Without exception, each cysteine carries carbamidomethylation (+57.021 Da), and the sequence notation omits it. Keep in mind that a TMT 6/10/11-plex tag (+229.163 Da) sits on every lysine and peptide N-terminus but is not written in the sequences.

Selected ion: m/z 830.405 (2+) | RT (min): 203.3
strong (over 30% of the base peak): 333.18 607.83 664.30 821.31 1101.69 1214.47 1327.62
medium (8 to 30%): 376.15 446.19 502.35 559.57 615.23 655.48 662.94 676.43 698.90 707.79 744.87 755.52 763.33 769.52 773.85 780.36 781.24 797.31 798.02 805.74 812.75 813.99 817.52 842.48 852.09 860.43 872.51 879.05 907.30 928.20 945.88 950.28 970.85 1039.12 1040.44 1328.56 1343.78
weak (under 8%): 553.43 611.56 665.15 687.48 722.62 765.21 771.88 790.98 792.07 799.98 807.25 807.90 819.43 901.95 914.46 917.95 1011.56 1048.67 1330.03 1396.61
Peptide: S[Phospho]PSFNMQLISQV
Confidence: 0.50
Other possibilities: SPS[Phospho]FNMQLISQV [0.40]
Same sequence; the site is what is uncertain.
Protein: Hyccin 2 (Hycc2, Q8C729)
Residues: 519-530
Organism: Mus musculus
Peak annotations for the first candidate: 333.18 is y3 +SQV; 446.19 is y4 +I; 559.57 is y5 +L; 687.48 is y6 +Q; 842.48 is b5; 1101.69 is b7 +MQ; 1214.47 is b8 +L; 1327.62 is b9 +I; 914.46 is y8-H2O; 1396.61 is b10-H2O; 553.43 is a3; 821.31 is precursor-H2O^2+; 1328.56 is b9 M+1

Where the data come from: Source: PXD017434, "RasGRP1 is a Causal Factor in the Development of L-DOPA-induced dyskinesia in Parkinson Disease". Organism(s): Mus musculus. The protein sample was treated with trypsin for digestion. Instrument and fragmentation method: Orbitrap Fusion, CID. MS2 resolution: low (0.5 m/z tolerance).